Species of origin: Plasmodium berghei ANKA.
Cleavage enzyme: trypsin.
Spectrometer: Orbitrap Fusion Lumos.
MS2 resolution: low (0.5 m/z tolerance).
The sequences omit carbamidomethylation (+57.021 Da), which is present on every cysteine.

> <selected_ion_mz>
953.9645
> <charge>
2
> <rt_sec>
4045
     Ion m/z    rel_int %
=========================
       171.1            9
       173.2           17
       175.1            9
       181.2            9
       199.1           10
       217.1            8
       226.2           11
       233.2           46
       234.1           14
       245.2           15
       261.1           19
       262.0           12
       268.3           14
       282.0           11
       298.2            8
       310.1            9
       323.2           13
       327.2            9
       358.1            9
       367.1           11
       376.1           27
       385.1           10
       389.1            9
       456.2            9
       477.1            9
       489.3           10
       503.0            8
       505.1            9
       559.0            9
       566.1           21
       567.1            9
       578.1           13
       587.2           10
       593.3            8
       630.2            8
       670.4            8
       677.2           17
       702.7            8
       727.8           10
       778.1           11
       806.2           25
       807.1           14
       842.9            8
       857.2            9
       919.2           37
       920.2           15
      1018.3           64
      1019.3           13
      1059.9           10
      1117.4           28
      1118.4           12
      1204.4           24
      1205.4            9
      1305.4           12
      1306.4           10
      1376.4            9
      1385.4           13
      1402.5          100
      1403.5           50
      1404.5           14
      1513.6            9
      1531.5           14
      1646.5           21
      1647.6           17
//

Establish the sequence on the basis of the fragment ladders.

For precursor m/z 953.9645 and charge 2+: neutral mass 1905.914 Da.

From a start of water plus a proton (19.018), the y ions read from the C-terminal end:
y 578.1: +559.1 = an open gap
y 677.2: +99.1 = V
y 806.2: +129.0 = E
y 919.2: +113.0 = L/I
y 1018.3: +99.1 = V
y 1117.4: +99.1 = V
y 1204.4: +87.0 = S
y 1305.4: +101.0 = T
y 1402.5: +97.1 = P
y 1531.5: +129.0 = E
y 1646.5: +115.0 = D
Spacing between the final y ion and MH+: 260.4 = a gap consistent with E + M, or F + L/I, or L/I + M(+15.99), or P + Y

Series: b; read from: N-terminus; start: a proton (1.007):
b 376.1: +375.1 = an open gap
b 505.1: +129.0 = E

These steps get as far as <gap 260.4>DEPTSVVLEV<gap 559.1>, leaving the gaps open. Each L may be isoleucine.

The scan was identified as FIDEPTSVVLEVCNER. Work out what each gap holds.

260.4 = FI (calculated 260.152)
559.1 = C[Carbamidomethyl]NER (calculated 559.217)
Whole peptide: calculated 1905.914 Da, measured 1905.914.

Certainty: very high, 99%
Annotation: y4 at 578.1, y5 at 677.2, y6 at 806.2, y7 at 919.2, y8 at 1018.3, y9 at 1117.4, y9++ at 559.0, y10 at 1204.4, y11 at 1305.4, y12 at 1402.5, y13 at 1531.5, y14 at 1646.5, b3 at 376.1, b4 at 505.1, b3-H2O at 358.1, a2 at 233.2, a4 at 477.1, y6 M+1 at 807.1, y7 M+1 at 920.2, y8 M+1 at 1019.3, y9 M+1 at 1118.4, y10 M+1 at 1205.4, y11 M+1 at 1306.4, y12 M+1 at 1403.5, y14 M+1 at 1647.6